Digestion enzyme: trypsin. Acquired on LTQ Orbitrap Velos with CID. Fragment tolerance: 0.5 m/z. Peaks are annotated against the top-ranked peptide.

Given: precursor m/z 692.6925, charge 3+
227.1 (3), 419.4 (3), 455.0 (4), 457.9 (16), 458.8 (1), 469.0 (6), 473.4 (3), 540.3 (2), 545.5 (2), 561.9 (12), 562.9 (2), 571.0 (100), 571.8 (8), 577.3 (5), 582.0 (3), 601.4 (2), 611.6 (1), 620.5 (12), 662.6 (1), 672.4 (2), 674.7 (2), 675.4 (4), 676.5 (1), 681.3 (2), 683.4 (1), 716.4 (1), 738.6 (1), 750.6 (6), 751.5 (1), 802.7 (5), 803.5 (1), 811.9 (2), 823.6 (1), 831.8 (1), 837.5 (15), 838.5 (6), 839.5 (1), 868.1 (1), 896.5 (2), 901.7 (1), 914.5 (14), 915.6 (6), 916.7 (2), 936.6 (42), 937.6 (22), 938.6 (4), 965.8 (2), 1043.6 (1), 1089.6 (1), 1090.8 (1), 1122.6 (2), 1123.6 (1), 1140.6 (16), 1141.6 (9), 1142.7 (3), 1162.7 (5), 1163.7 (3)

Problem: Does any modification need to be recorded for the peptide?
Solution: No modification to report.

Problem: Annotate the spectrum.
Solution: 473.4 [y4], 601.4 [y5 +Q], 914.5 [y8 +PTD], 457.9 [y8²⁺], 1043.6 [y9 +E], 1140.6 [y10 +P], 571.0 [y10²⁺], 620.5 [y11²⁺ +V], 750.6 [y13²⁺ +IF], 577.3 [b5], 837.5 [b7 +IF], 419.4 [b7²⁺], 936.6 [b8 +V], 469.0 [b8²⁺], 1162.7 [b10 +PE], 582.0 [b10²⁺], 802.7 [b14²⁺], 1122.6 [y10-H2O], 561.9 [y10-H2O²⁺], 227.1 [b2-NH3], 838.5 [b7 M+1], 915.6 [y8 M+1], 937.6 [b8 M+1], 1123.6 [y10-H2O M+1], 1141.6 [y10 M+1], 1163.7 [b10 M+1]

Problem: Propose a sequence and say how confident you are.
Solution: DKVAYIFVPEPTDQPTQK (prob. 99%)

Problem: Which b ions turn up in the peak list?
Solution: b5, b7, b8, b10 and b14.